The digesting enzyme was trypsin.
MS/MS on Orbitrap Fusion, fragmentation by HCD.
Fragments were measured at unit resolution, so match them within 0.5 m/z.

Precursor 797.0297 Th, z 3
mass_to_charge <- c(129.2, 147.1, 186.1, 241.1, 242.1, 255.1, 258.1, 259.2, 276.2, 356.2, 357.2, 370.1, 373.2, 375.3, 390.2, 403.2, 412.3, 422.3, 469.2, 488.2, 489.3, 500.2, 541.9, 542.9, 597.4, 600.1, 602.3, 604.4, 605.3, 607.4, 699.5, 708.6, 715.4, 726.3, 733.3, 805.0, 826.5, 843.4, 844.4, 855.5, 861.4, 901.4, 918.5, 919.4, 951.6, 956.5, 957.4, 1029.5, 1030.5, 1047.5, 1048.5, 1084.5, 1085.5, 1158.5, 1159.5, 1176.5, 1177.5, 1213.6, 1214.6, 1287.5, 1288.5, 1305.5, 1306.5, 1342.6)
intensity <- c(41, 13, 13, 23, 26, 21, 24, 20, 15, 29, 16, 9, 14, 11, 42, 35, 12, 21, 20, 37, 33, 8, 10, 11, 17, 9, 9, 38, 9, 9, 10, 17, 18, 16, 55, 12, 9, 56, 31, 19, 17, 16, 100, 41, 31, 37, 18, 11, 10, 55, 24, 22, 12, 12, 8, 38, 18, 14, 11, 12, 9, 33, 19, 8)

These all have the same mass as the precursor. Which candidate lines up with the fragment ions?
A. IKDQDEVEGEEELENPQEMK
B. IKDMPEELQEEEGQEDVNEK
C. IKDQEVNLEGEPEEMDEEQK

Which one? B, IKDMPEELQEEEGQEDVNEK. Matched ions (b and y): 5 for A, 23 for B and 4 for C.

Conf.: 0.99
Labelled peaks:
ion	m/z
y1-H2O	129.2
y1	147.1
b2	242.1
y2-H2O	258.1
y2	276.2
y3-NH3	373.2
y3	390.2
b7²⁺	422.3
b4	488.2
y4	489.3
b9²⁺	542.9
y5	604.4
y5 isotope	605.3
b10²⁺	607.4
y6-H2O	715.4
y6	733.3
b7-NH3	826.5
b7	843.4
b7 isotope	844.4
y7	861.4
y8	918.5
y8 isotope	919.4
y16²⁺	951.6
b8	956.5
b8 isotope	957.4
y9-H2O	1029.5
y9	1047.5
y9 isotope	1048.5
b9	1084.5
b9 isotope	1085.5
y10-H2O	1158.5
y10-H2O isotope	1159.5
y10	1176.5
y10 isotope	1177.5
b10	1213.6
b10 isotope	1214.6
y11-H2O	1287.5
y11-H2O isotope	1288.5
y11	1305.5
y11 isotope	1306.5
b11	1342.6